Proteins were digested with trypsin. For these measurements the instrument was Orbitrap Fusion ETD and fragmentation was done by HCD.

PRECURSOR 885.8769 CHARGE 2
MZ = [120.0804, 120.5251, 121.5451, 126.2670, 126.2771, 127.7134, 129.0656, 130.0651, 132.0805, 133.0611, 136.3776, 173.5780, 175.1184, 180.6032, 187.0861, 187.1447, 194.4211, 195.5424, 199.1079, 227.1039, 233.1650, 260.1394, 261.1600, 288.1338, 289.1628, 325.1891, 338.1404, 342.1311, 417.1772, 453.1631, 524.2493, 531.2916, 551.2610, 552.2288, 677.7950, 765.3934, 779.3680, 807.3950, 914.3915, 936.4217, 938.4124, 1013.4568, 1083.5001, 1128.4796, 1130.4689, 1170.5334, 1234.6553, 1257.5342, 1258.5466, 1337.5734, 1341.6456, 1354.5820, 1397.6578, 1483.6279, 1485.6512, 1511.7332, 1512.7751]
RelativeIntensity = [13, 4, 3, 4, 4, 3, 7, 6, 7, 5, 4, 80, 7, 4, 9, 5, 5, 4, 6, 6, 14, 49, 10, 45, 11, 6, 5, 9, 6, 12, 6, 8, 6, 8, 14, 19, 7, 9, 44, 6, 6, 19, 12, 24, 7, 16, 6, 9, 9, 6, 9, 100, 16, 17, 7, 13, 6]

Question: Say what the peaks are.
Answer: y1 175.1184 | y2 289.1628 | y4 531.2916 | y6 765.3934 | y7 914.3915 | y8 1013.4568 | y9 1128.4796 | y10 1257.5342 | y11 1354.5820 | y11^2 677.7950 | y12 1483.6279 | b2 288.1338 | b3 417.1772 | a2 260.1394 | internal-EP-CO 199.1079 | internal-EP 227.1039 | internal-FL-CO 233.1650 | internal-FL 261.1600 | internal-PED 342.1311 | Imm-F 120.0804 | y10+i 1258.5466

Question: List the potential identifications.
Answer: TWEPEDVC[Methylthio]SFLENR - confident

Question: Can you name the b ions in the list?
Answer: b2 and b3.

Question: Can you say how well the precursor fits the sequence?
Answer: The expected m/z is 885.8767, making the error +0.2 ppm.

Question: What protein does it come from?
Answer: Deoxynucleoside triphosphate triphosphohydrolase SAMHD1 (Samhd1, Q60710), residues 76 to 89.

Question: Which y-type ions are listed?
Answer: y1, y2, y4, y6, y7, y8, y9, y10, y11 and y12.